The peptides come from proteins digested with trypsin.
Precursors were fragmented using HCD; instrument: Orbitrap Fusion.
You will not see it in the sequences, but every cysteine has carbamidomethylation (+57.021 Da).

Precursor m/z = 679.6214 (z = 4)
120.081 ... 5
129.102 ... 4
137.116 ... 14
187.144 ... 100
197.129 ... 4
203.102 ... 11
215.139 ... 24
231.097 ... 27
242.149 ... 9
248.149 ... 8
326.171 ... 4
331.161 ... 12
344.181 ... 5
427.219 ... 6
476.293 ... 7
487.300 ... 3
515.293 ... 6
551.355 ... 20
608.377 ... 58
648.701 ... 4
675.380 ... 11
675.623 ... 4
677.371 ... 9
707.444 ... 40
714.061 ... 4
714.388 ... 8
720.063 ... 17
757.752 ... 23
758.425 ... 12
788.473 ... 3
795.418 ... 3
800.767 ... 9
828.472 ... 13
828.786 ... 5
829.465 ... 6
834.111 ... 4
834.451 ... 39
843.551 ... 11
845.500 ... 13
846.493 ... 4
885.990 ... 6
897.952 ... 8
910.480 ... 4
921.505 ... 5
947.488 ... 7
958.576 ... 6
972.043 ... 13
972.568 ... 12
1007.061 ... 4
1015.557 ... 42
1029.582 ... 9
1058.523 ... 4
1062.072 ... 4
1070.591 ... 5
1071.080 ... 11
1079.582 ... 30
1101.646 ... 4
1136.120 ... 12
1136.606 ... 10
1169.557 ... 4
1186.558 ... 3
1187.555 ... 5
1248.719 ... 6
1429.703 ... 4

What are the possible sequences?
TLTEIQSTADR(+10.01)QIFEEK(+8.01)VGPLVGR(+10.01)
Conf.: confident

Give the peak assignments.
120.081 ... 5 [imm F]
129.102 ... 4 [n/a]
137.116 ... 14 [n/a]
187.144 ... 100 [a2]
197.129 ... 4 [b2-H2O]
203.102 ... 11 [internal-TE-CO]
215.139 ... 24 [b2]
231.097 ... 27 [internal-TE]
242.149 ... 9 [y2]
248.149 ... 8 [n/a]
326.171 ... 4 [internal-LTE-H2O]
331.161 ... 12 [n/a]
344.181 ... 5 [internal-LTE]
427.219 ... 6 [b4-H2O]
476.293 ... 7 [n/a]
487.300 ... 3 [n/a]
515.293 ... 6 [n/a]
551.355 ... 20 [y5]
608.377 ... 58 [y6]
648.701 ... 4 [n/a]
675.380 ... 11 [n/a]
675.623 ... 4 [n/a]
677.371 ... 9 [y18^3]
707.444 ... 40 [y7]
714.061 ... 4 [n/a]
714.388 ... 8 [n/a]
720.063 ... 17 [y19^3]
757.752 ... 23 [y20^3]
758.425 ... 12 [n/a]
788.473 ... 3 [n/a]
795.418 ... 3 [n/a]
800.767 ... 9 [y21^3]
828.472 ... 13 [y14^2]
828.786 ... 5 [n/a]
829.465 ... 6 [n/a]
834.111 ... 4 [n/a]
834.451 ... 39 [y22^3]
843.551 ... 11 [y8]
845.500 ... 13 [n/a]
846.493 ... 4 [n/a]
885.990 ... 6 [y15^2]
897.952 ... 8 [n/a]
910.480 ... 4 [n/a]
921.505 ... 5 [y16^2]
947.488 ... 7 [n/a]
958.576 ... 6 [n/a]
972.043 ... 13 [y17^2]
972.568 ... 12 [n/a]
1007.061 ... 4 [n/a]
1015.557 ... 42 [y18^2]
1029.582 ... 9 [n/a]
1058.523 ... 4 [n/a]
1062.072 ... 4 [n/a]
1070.591 ... 5 [y19-H2O^2]
1071.080 ... 11 [y19-NH3^2]
1079.582 ... 30 [y19^2]
1101.646 ... 4 [y10]
1136.120 ... 12 [y20^2]
1136.606 ... 10 [n/a]
1169.557 ... 4 [n/a]
1186.558 ... 3 [n/a]
1187.555 ... 5 [n/a]
1248.719 ... 6 [y11]
1429.703 ... 4 [n/a]

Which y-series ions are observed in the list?
y2, y5, y6, y7, y8, y10, y11, y14, y15, y16, y17, y18, y19, y20, y21 and y22.

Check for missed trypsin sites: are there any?
It has none.

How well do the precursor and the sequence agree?
Using the theoretical m/z of 679.6222, one obtains an error of -1.2 ppm.